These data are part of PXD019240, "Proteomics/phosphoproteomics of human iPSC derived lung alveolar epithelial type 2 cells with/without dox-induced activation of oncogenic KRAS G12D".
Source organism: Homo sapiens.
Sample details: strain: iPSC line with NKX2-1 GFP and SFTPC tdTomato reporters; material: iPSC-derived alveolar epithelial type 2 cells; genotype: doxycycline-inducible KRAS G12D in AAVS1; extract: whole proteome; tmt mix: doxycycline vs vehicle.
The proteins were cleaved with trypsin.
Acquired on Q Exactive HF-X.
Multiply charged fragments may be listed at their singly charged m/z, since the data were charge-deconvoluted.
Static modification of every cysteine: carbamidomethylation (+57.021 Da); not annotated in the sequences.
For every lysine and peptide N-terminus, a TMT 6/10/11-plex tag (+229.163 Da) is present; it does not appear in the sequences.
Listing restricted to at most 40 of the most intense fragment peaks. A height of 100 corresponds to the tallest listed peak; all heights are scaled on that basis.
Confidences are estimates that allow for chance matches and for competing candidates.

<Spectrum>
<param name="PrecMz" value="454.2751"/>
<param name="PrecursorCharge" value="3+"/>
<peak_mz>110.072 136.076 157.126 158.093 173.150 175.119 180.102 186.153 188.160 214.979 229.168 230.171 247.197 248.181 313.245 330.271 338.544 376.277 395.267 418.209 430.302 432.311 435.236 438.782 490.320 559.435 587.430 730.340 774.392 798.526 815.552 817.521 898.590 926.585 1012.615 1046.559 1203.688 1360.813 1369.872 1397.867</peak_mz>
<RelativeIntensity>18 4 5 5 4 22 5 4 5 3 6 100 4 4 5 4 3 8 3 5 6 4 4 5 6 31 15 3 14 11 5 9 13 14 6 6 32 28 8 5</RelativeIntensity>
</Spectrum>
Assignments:
175.119: y1
435.236: y3
774.392: y6
587.430: b1
798.526: b3
926.585: b4
158.093: y1-NH3
418.209: y3-NH3
559.435: a1
898.590: a4
1360.813: parent
136.076: Imm-Y
230.171: whole tag
Interpretation: KPNQPYR
Conf.: 95%
PTMs: only the fixed ones
Molecular formula: C56[13C]8H103N15[15N]2O15
Calculated monoisotopic mass: 1359.8029 Da
Intensity explained: 60%
Cleavages seen: 4 of 6
Protein's organism: Homo sapiens
Neutral mass: 1359.803 Da
Order taken from the database: P2-N3, P5-Y6